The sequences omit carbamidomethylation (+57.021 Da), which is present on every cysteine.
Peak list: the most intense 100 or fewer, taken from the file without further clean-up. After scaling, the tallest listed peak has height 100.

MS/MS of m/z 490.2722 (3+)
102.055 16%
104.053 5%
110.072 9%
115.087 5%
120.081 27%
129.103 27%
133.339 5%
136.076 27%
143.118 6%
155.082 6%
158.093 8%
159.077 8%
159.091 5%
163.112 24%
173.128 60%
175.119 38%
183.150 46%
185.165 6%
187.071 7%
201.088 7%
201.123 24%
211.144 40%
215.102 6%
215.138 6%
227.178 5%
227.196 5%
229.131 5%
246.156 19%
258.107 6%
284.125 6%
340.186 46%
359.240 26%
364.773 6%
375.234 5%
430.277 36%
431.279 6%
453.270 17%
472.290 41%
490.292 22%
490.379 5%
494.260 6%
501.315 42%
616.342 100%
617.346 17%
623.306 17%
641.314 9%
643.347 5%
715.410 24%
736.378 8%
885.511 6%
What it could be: {"EATPLELVDAAIAR": 0.99}
Precursor error: +1.0 ppm | Bond coverage: 9 of 13 | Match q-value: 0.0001 | Protein: 6-aminohexanoate-cyclic-dimer hydrolase (nylA, Q1CYM7) | Protein positions: 20-33 | Neutral mass: 1467.795 Da | Order taken from the database: E1-A2, T3-E6
Fragment assignments: a1 = 102.055, y1-17 = 158.093, int DA-28 = 159.077, y1 = 175.119, int PL-28 = 183.150, int DA = 187.071, b2 = 201.088, int PL = 211.144, int VD = 215.102, y2-17 = 229.131, y2 = 246.156, int DAA = 258.107, b3-18 = 284.125, int PLE = 340.186, y3 = 359.240, y4 = 430.277, y4 M+1 = 431.279, int PLEL = 453.270, b5-18 = 494.260, y5 = 501.315, y6 = 616.342, y6 M+1 = 617.346, b6-18 = 623.306, b6 = 641.314, y7 = 715.410

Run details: The sample was prepared from Myxococcus xanthus DK 1622. Conditions of this sample: strain: DK1622 derivative. Digested with trypsin. The peptides were measured on Q Exactive.